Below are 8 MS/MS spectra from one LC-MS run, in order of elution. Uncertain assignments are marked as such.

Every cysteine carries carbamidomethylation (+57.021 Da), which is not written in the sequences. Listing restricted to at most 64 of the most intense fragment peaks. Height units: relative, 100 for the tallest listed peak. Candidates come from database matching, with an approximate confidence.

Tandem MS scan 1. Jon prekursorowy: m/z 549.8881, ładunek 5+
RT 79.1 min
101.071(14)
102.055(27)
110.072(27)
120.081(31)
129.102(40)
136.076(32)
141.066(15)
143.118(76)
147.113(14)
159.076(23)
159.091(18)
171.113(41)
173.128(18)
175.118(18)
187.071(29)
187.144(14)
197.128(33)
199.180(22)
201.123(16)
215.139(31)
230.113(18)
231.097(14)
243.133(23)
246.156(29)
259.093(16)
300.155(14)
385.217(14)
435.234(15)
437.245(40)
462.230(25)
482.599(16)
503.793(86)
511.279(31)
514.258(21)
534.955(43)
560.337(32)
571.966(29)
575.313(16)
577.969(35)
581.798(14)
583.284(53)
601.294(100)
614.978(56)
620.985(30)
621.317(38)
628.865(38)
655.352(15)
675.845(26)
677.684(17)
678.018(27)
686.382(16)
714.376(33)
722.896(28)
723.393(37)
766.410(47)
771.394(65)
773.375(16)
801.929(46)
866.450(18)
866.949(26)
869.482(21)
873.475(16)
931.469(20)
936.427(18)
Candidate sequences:
1) REVESIGLEEASGMHLPERPIAAPR as its M+1 isotope, probability 0.99
Matched intensity: 66%
Species: Mus musculus
Interpreted peaks: 601.294 (b5), 503.793 (y9^2), 143.118 (internal-IG-28), 771.394 (b7), 583.284 (b5-18), 766.410 (y14^2), 801.929 (y15^2), 534.955 (y15^3), 171.113 (internal-IG), 621.317 (y17^3 isotope), 628.865 (y11^2), 723.393 (y13^2 isotope), 577.969 (y16^3), 714.376 (b6), 560.337 (y10^2), 511.279 (y14^3), 215.139 (internal-LE-28), 620.985 (y17^3), 722.896 (y13^2), 110.072 (immonium H), 678.018 (y19^3 isotope), 102.055 (immonium E), 866.949 (y16^2 isotope), 243.133 (internal-LE), 159.076 (internal-AS), 514.258 (b4), 866.450 (y16^2), 173.128 (internal-SI-28), 175.118 (y1), 677.684 (y19^3), 686.382 (a6), 201.123 (internal-SI), 259.093 (internal-EE), 141.066 (internal-AS-18), 385.217 (b3), 300.155 (internal-GLE), 231.097 (internal-EE-28)

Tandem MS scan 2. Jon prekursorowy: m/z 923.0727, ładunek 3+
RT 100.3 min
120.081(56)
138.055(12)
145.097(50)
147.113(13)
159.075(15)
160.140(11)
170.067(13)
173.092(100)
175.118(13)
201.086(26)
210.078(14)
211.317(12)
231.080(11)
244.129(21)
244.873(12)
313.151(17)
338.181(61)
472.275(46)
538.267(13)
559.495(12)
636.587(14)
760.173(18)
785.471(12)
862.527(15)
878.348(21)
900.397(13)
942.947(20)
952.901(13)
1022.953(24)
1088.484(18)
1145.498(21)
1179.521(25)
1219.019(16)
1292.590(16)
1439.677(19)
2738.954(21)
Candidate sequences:
1) TAASFDECSTTGVFLSTLHCQDYR as its M+1 isotope, probability 0.90
Matched intensity: 56%
Species: Mus musculus
Interpreted peaks: 173.092 (b2), 338.181 (y2), 120.081 (immonium F), 145.097 (a2), 1179.521 (y9), 1022.953 (y17^2), 244.129 (b3), 878.348 (y6), 942.947 (y16^2), 1439.677 (y11), 313.151 (b4-18), 1292.590 (y10), 159.075 (internal-AS), 175.118 (y1)

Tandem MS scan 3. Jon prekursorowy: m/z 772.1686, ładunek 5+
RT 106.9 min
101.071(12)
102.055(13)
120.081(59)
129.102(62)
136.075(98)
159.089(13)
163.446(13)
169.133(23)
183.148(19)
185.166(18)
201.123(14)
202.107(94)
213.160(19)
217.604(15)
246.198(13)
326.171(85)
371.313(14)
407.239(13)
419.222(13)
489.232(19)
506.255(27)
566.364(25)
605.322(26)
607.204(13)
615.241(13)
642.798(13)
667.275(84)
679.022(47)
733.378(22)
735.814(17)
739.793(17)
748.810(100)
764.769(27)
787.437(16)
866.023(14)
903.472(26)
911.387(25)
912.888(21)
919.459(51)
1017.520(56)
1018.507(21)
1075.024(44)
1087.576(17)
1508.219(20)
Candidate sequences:
1) KCCNHPYMIEYPIDPVTQEFKIDEELVTNSGK as its M+2 isotope, probability 0.60
Interpreted peaks: 748.810 (b11^2), 136.075 (immonium Y), 326.171 (internal-PID), 667.275 (b10^2), 129.102 (y1-18), 120.081 (immonium F), 1017.520 (y18^2), 919.459 (y16^2), 1075.024 (y19^2), 506.255 (y5), 605.322 (y6), 911.387 (b14^2), 489.232 (y5-17), 213.160 (internal-LV), 185.166 (internal-LV-28), 201.123 (internal-VT), 102.055 (immonium E), 101.071 (immonium Q)

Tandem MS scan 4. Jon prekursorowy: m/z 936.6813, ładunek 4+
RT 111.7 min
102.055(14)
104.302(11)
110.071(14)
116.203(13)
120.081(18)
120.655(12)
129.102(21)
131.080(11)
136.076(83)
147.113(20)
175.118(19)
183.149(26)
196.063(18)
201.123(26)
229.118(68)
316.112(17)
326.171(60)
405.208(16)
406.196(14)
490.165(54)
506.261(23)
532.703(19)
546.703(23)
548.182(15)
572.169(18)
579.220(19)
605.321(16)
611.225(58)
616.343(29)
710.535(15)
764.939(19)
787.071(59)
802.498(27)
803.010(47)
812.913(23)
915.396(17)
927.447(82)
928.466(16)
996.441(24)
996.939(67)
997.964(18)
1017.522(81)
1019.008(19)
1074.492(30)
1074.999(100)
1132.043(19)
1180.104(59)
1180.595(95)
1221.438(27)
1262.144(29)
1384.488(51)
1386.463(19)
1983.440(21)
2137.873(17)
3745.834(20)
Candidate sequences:
1) CCNHPYM(ox)IEYPIDPVTQEFKIDEELVTNSGK as its M+1 isotope, probability 0.90
Matched intensity: 43%
Species: Mus musculus
Interpreted peaks: 136.076 (immonium Y), 1017.522 (y18^2), 326.171 (internal-PID), 1180.104 (y21^2), 787.071 (y21^3), 611.225 (b9^2), 490.165 (b7^2), 1384.488 (b10), 1074.492 (y10-17), 1221.438 (b9), 546.703 (b8^2), 506.261 (y5), 129.102 (y1-18), 147.113 (y1), 120.081 (immonium F), 572.169 (b4), 605.321 (y6), 405.208 (y4), 110.071 (immonium H), 102.055 (immonium E), 406.196 (internal-IEY)

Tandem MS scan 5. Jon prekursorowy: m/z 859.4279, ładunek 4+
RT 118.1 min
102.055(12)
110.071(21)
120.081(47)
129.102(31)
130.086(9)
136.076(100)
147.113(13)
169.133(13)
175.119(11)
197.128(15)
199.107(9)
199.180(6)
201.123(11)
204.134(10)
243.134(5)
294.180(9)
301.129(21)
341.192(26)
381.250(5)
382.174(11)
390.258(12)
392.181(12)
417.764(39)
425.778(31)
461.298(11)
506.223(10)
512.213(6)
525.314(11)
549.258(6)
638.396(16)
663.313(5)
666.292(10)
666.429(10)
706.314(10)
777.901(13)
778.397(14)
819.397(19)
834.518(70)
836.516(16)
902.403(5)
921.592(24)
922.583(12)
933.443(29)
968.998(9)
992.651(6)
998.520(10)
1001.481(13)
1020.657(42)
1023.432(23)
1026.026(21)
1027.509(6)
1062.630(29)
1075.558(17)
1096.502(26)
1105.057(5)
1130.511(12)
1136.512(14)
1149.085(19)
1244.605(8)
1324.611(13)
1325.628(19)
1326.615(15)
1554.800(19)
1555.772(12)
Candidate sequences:
1) KFM(ox)QDPMEIFVDDETKLTLHGLQQYYVK as its M+2 isotope, probability 0.90
Matched intensity: 33%
Species: Mus musculus
Interpreted peaks: 136.076 (immonium Y), 120.081 (immonium F), 129.102 (y1-18), 1023.432 (b8), 1026.026 (y17^2), 110.071 (immonium H), 1149.085 (y19^2), 1075.558 (y18^2), 1136.512 (b9), 147.113 (y1), 102.055 (immonium E), 382.174 (b6^2), 998.520 (y8), 666.292 (b5), 130.086 (y1-17), 512.213 (b8^2)

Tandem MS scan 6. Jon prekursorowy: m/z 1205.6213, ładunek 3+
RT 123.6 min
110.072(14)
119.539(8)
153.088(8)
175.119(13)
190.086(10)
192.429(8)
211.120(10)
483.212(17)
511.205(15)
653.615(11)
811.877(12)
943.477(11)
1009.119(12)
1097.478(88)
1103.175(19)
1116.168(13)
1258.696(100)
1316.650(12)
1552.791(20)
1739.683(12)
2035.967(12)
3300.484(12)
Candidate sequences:
1) VCNHPNLFDPRPVTSPFITPGICFSTASLVLR as its M+2 isotope, probability 0.60
Interpreted peaks: 1258.696 (y23^2), 1097.478 (b9), 483.212 (b8-17^2), 511.205 (b4), 110.072 (immonium H), 175.119 (y1)

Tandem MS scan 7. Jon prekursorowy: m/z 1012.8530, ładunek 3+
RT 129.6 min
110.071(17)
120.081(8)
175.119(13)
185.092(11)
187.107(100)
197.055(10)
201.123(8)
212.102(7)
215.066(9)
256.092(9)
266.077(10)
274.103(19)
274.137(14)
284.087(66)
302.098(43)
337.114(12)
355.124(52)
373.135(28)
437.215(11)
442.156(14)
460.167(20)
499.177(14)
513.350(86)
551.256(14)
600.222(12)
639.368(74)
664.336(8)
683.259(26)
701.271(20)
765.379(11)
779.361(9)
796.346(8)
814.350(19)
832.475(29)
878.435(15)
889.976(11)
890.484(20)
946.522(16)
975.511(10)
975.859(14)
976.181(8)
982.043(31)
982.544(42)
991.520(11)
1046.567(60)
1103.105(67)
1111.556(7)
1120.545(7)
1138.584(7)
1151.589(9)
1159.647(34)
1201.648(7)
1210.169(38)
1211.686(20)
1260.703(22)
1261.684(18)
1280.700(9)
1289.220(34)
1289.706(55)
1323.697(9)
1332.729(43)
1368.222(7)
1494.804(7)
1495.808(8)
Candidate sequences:
1) (ac)-DGSASGTTLLEALDCILPPTRPTDKPLR, probability 0.90
Precursor mass error: -7.4 ppm
Matched intensity: 66%
Species: Mus musculus
Interpreted peaks: 513.350 (y4), 639.368 (y11^2), 1103.105 (y19^2), 284.087 (b3-18), 1046.567 (y18^2), 355.124 (b4-18), 302.098 (b3), 1332.729 (y24^2), 982.544 (y17^2 isotope), 1210.169 (y21^2), 1289.220 (y23^2), 1159.647 (y20^2), 982.043 (y17^2), 832.475 (y14^2), 373.135 (b4), 1260.703 (y22^2), 460.167 (b5), 701.271 (b8-18), 890.484 (y15^2 isotope), 814.350 (b9-18), 274.103 (a3), 946.522 (y16^2), 442.156 (b5-18), 499.177 (b6-18), 175.119 (y1), 600.222 (b7-18), 889.976 (y15^2), 197.055 (b2-18), 215.066 (b2), 1280.700 (y23-17^2), 1201.648 (y21-17^2)

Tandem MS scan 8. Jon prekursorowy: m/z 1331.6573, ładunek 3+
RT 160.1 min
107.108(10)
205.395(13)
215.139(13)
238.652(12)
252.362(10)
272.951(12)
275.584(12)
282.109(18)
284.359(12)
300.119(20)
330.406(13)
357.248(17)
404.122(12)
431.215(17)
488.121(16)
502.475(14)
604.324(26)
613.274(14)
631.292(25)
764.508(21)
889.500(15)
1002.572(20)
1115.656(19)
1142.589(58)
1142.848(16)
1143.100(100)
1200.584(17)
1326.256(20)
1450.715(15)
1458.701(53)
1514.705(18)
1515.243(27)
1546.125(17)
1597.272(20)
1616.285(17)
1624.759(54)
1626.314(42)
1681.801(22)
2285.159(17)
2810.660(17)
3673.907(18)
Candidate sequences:
1) ESTLEAIGYICQDIDPEQLQDKSN(deam)EILTAIIQGMR, probability 0.35
2) ESTLEAIGYICQDIDPEQLQ(deam)DKSNEILTAIIQGMR, probability 0.25
3) ESTLEAIGYICQDIDPEQ(deam)LQDKSNEILTAIIQGMR, probability 0.25
Species: Mus musculus
Interpreted peaks under the best match: 1143.100 (y20^2), 1458.701 (y25^2), 1515.243 (y26^2), 604.324 (y5), 631.292 (b6), 1681.801 (y29^2), 1002.572 (y9), 300.119 (b3-18), 1115.656 (y10), 2285.159 (y20), 1616.285 (y28-18^2), 1200.584 (y21^2), 431.215 (b4), 889.500 (y8), 613.274 (b6-18), 215.139 (internal-TL), 404.122 (internal-CQD)

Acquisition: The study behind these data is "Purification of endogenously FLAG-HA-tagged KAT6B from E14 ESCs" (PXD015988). Sample from Mus musculus. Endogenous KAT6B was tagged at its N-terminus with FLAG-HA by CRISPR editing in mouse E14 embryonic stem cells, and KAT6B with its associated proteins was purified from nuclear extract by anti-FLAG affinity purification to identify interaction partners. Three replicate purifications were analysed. Conditions of this sample: strain: E14 embryonic stem cells; material: nuclear extract; genotype: endogenous N-terminal FLAG-HA-tagged Kat6b; treatment: FLAG affinity purification, bait KAT6B; extract: anti-FLAG pull-down eluate, in-gel trypsin digest. Digested with trypsin. Acquired on Orbitrap Fusion Lumos with HCD.